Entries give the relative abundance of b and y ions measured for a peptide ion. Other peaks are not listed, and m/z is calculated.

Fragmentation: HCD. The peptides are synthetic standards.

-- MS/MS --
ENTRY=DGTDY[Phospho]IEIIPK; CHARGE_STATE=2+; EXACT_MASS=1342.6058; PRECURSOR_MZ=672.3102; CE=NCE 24
147.113[110] [y1]
173.056[30] [b2]
244.166[999] [y2]
274.103[100] [b3]
357.250[280] [y3]
389.130[20] [b4]
470.334[70] [y4]
535.762[80] [y8++]
586.286[320] [y9++]
599.376[140] [y5]
614.797[20] [y10++]
632.160[100] [b5]
712.460[230] [y6]
745.244[60] [b6]
874.287[80] [b7]
955.490[180] [y7]
987.371[230] [b8]
1070.517[300] [y8]
1100.455[210] [b9]

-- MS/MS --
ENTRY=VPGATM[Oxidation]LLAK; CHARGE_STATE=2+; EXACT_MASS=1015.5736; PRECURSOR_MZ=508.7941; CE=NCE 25
147.113[10] [y1]
197.128[40] [b2]
218.150[10] [y2]
459.260[999] [y9++]
692.401[20] [y6]
820.460[100] [y8]
917.512[40] [y9]

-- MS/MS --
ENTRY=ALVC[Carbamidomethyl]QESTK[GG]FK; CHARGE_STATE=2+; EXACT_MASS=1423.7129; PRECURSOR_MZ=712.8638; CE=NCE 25
147.113[140] [y1]
185.128[629] [b2]
284.197[240] [b3]
294.181[230] [y2]
444.228[120] [b4]
536.319[90] [y3]
571.269[769] [y8++]
572.286[50] [b5]
620.803[899] [y9++]
637.367[110] [y4]
677.345[170] [y10++]
701.329[80] [b6]
724.399[420] [y5]
853.441[470] [y6]
981.500[639] [y7]
1131.546[90] [b9]
1141.531[999] [y8]
1240.599[390] [y9]
1278.615[70] [b10]

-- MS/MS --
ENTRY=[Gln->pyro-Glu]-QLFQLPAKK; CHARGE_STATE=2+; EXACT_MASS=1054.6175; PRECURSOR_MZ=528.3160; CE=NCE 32
147.113[140] [y1]
225.123[40] [b2]
275.208[140] [y2]
342.724[30] [y6++]
346.245[70] [y3]
372.192[240] [b3]
416.258[220] [y7++]
443.298[999] [y4]
472.800[10] [y8++]
500.250[250] [b4]
556.382[430] [y5]
613.334[60] [b5]
684.440[150] [y6]
831.509[60] [y7]

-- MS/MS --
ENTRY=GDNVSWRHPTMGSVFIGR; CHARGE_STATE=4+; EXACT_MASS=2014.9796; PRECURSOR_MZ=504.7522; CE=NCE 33
173.056[20] [b2]
173.116[40] [y3++]
175.119[280] [y1]
232.140[679] [y2]
246.650[140] [y4++]
287.099[100] [b3]
345.224[999] [y3]
386.167[20] [b4]
473.199[20] [b5]
476.723[40] [b8++]
492.293[989] [y4]
525.249[30] [b9++]
575.773[120] [b10++]
591.361[20] [y5]
641.293[90] [b11++]
669.804[250] [b12++]
713.320[370] [b13++]
735.415[20] [y7]
762.854[70] [b14++]
815.379[80] [b7]
952.438[280] [b8]

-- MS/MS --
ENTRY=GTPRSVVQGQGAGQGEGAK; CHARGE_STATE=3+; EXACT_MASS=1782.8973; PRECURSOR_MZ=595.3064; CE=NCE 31
147.113[50] [y1]
159.076[120] [b2]
218.150[20] [y2]
275.171[130] [y3]
299.669[20] [b6++]
323.661[20] [y7++]
349.203[30] [b7++]
359.180[20] [y8++]
387.691[20] [y9++]
412.230[20] [b4]
413.233[110] [b8++]
441.743[70] [b9++]
451.720[20] [y10++]
461.235[220] [y5]
480.231[20] [y11++]
499.262[10] [b5]
505.773[30] [b10++]
534.283[100] [b11++]
544.260[20] [y12++]
569.802[20] [b12++]
589.294[190] [y6]
598.331[210] [b6]
646.315[629] [y7]
697.399[539] [b7]
717.353[270] [y8]
774.374[999] [y9]
813.421[320] [y17++]
825.458[320] [b8]
882.479[180] [b9]
902.433[70] [y10]
959.454[330] [y11]
1010.538[80] [b10]
1067.559[30] [b11]
1087.513[30] [y12]

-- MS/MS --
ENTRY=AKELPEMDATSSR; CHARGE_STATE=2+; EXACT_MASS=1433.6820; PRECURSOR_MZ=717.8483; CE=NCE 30
175.119[10] [y1]
200.139[170] [b2]
329.182[150] [b3]
442.266[220] [b4]
497.219[70] [y9++]
521.268[60] [y5]
553.761[40] [y10++]
636.295[40] [y6]
682.330[60] [y12++]
767.335[50] [y7]
896.378[40] [y8]
914.429[10] [b8]
993.431[999] [y9]
1106.515[160] [y10]
1235.557[190] [y11]

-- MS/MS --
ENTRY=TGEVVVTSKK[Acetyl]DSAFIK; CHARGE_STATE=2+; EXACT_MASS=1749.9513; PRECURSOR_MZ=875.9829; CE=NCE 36
147.113[180] [y1]
159.076[280] [b2]
260.197[110] [y2]
288.119[999] [b3]
387.187[599] [b4]
407.265[20] [y3]
478.302[20] [y4]
486.256[230] [b5]
565.334[140] [y5]
680.361[90] [y6]
850.467[130] [y7]
978.562[100] [y8]
1065.594[140] [y9]
1166.642[340] [y10]
1265.710[260] [y11]
1364.778[100] [y12]

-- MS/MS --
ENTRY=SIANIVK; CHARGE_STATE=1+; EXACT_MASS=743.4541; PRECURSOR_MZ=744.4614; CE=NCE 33
147.113[150] [y1]
201.123[390] [b2]
246.181[220] [y2]
272.160[220] [b3]
359.265[170] [y3]
386.203[999] [b4]
473.308[160] [y4]
499.287[519] [b5]
544.345[200] [y5]
598.356[60] [b6]
657.429[20] [y6]

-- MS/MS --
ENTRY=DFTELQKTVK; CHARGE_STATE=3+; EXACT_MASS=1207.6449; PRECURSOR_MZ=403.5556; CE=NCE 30
147.113[500] [y1]
238.166[40] [y4++]
246.181[140] [y2]
263.103[150] [b2]
302.195[20] [y5++]
347.229[290] [y3]
358.737[290] [y6++]
423.258[250] [y7++]
473.782[999] [y8++]
475.324[310] [y4]
547.316[60] [y9++]
603.382[380] [y5]
716.466[839] [y6]
845.509[160] [y7]
946.557[20] [y8]